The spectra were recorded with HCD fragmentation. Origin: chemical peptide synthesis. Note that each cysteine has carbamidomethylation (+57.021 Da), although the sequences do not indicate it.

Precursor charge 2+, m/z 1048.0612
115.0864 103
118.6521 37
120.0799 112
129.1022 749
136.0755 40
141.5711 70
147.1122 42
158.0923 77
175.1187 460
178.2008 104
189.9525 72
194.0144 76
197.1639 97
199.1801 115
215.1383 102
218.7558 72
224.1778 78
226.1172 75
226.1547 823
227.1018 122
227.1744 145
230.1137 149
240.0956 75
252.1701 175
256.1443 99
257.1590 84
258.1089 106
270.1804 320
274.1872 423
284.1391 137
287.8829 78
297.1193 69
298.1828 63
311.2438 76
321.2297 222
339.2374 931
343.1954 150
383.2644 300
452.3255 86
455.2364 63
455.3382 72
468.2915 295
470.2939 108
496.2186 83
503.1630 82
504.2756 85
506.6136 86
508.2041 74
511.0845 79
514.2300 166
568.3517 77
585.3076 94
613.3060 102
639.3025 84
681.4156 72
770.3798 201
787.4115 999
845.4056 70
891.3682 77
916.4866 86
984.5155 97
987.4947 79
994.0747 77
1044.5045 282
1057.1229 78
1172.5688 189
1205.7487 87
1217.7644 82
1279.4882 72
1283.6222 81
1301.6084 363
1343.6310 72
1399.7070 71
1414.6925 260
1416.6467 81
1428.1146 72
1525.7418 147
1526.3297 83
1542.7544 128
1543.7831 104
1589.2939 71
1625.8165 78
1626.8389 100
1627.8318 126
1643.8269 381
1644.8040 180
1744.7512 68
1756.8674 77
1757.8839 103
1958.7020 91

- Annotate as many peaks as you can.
  175.12: y1 +R
274.19: y2 +V
504.28: y4 +TE
787.41: y6 +PW
987.49: y8 +AE
1044.50: y9 +G
1172.57: y10 +Q
1301.61: y11 +E
1414.69: y12 +L
1542.75: y13 +Q
1643.83: y14 +T
1756.87: y15 +I
226.15: b2 +PK
339.24: b3 +L
452.33: b4 +I
158.09: y1-NH3
257.16: y2-NH3
770.38: y6-NH3
1283.62: y11-H2O
1525.74: y13-NH3
1625.82: y14-H2O
321.23: b3-H2O
311.24: a3
199.18: int(LI-CO)
215.14: int(IT)
227.10: int(EP)
227.17: int(LI)
230.11: int(TQ)
240.10: int(EQ-H2O)
256.14: int(PW-CO)
258.11: int(EQ)
284.14: int(PW)
343.20: int(ITQ)
514.23: int(EPWT)
1757.88: y15 M+1

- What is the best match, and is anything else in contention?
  {"PKLITQLEQGAEPWTEVR": "99%"}